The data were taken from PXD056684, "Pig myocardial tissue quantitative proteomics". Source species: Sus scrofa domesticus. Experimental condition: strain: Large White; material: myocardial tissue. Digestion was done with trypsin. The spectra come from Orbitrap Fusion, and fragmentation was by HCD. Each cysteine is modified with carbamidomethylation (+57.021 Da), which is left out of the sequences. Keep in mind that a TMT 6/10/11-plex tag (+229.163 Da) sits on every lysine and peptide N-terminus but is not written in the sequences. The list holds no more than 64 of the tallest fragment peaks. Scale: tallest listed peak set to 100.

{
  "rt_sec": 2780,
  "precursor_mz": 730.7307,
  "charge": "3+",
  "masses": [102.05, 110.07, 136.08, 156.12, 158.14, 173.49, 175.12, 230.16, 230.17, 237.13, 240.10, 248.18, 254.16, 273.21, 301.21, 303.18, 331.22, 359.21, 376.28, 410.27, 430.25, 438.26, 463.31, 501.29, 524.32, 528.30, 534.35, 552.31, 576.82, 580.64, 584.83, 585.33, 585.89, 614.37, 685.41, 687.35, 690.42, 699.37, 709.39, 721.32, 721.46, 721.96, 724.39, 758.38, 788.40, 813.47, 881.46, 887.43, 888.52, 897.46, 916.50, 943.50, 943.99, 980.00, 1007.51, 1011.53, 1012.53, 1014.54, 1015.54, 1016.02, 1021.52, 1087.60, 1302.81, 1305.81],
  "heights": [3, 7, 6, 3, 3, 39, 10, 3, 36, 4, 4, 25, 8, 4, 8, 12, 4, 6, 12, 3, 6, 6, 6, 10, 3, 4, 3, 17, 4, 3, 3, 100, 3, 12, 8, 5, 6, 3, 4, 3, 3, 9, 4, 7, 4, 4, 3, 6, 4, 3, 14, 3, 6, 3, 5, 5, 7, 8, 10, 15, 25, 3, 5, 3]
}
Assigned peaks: 376.28 is y(1), 690.42 is y(3), 916.50 is y(5), 585.33 is y(7)²⁺, 301.21 is b(1), 438.26 is b(2), 552.31 is b(3), 1021.52 is b(8), 528.30 is y(6)-NH3²⁺, 576.82 is y(7)-NH3²⁺, 273.21 is a(1), 410.27 is a(2), 524.32 is a(3), 102.05 is imm(E), 110.07 is imm(H), 230.17 is whole tag
Putative peptide: AHNPTGVDPRPEQWK, 99%
Mods: only the fixed ones
Intensity explained: 44%
Bonds covered: 7 of 14
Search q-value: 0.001
Cleavage: one end was not made by the enzyme